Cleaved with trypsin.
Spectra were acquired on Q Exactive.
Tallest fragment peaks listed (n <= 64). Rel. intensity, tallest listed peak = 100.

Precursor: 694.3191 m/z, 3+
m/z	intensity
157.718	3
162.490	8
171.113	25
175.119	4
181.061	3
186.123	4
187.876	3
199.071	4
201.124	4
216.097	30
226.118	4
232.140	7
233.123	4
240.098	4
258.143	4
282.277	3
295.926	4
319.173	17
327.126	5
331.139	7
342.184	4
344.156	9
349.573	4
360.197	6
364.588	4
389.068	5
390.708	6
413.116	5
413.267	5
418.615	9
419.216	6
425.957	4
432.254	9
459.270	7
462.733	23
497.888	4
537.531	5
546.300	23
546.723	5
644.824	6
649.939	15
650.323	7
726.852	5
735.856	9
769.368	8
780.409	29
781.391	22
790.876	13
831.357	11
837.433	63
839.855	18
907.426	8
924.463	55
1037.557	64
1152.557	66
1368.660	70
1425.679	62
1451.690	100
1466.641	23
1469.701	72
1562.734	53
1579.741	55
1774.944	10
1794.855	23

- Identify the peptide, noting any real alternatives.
  AVSQQTS[+79.9663]FDLSGPHNLSGR, probability 85%; AVSQQT[+79.9663]SFDLSGPHNLSGR, probability 15%
Localization is not certain.

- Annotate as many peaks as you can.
  * 171.113 = b(2)
* 175.119 = y(1)
* 201.124 = int LS
* 216.097 = int SQ
* 232.140 = y(2)
* 258.143 = b(3)
* 319.173 = y(3)
* 342.184 = y(6)++
* 344.156 = int SQQ
* 390.708 = y(7)++
* 419.216 = y(8)++
* 432.254 = y(4)
* 462.733 = y(9)++
* 546.300 = y(5)
* 650.323 = y(12)++
* 780.409 = y(7)
* 837.433 = y(8)
* 839.855 = y(15)-NH3++
* 907.426 = y(9)-NH3
* 924.463 = y(9)
* 1037.557 = y(10)
* 1152.557 = y(11)
* 1368.660 = y(13)-H3PO4
* 1466.641 = y(13)
* 1469.701 = y(14)-H3PO4

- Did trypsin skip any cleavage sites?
  None present.

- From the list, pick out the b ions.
  b2 and b3.

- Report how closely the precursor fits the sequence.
  By calculation the m/z is 694.3198, which means an error of -1.0 ppm.

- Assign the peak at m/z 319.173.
  Peak at m/z 319.173, assigned y(3): the last 3 residues (SGR), charge 1+.